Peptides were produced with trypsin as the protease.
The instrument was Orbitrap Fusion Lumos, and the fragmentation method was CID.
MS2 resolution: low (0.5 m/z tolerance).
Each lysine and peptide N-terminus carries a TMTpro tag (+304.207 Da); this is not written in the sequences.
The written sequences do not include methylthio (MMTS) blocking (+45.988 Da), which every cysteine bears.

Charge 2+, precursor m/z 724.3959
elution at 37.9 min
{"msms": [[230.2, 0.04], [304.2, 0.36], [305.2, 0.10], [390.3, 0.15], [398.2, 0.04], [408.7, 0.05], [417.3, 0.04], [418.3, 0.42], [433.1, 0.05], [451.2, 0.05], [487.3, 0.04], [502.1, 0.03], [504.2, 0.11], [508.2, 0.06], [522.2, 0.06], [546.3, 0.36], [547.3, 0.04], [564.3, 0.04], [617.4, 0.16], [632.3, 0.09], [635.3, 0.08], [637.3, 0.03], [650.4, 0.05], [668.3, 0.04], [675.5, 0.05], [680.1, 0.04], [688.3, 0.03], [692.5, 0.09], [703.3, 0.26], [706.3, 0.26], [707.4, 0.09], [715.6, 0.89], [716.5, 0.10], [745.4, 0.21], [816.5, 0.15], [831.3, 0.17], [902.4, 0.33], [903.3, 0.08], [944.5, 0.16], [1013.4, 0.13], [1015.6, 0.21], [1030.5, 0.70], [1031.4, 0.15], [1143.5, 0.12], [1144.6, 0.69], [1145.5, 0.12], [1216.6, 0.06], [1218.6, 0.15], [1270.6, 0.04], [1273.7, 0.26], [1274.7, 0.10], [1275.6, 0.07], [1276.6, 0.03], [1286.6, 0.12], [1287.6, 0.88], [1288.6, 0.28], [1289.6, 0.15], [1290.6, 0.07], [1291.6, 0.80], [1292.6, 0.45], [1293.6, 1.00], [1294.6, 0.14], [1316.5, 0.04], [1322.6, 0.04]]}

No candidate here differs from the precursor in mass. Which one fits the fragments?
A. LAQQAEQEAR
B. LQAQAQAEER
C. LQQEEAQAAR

B fits best.

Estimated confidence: 0.99
Peaks accounted for: parent-18^2+ at 715.6 | y9 at 1030.5 | b8 at 1144.6 | b1 at 418.3 | b2 at 546.3 | y2 at 304.2 | y8 at 902.4 | b9 at 1273.7 | y6 at 703.3 | b4 at 745.4 | b7 at 1015.6 | y7 at 831.3 | b3 at 617.4 | b6 at 944.5 | y9 13C at 1031.4 | b5 at 816.5 | a1 at 390.3 | y9-17 at 1013.4 | b8 13C at 1145.5 | y4 at 504.2 | b9 13C at 1274.7 | y5 at 632.3 | y8 13C at 903.3 | y3 at 433.1 | b2 13C at 547.3 | y4-17 at 487.3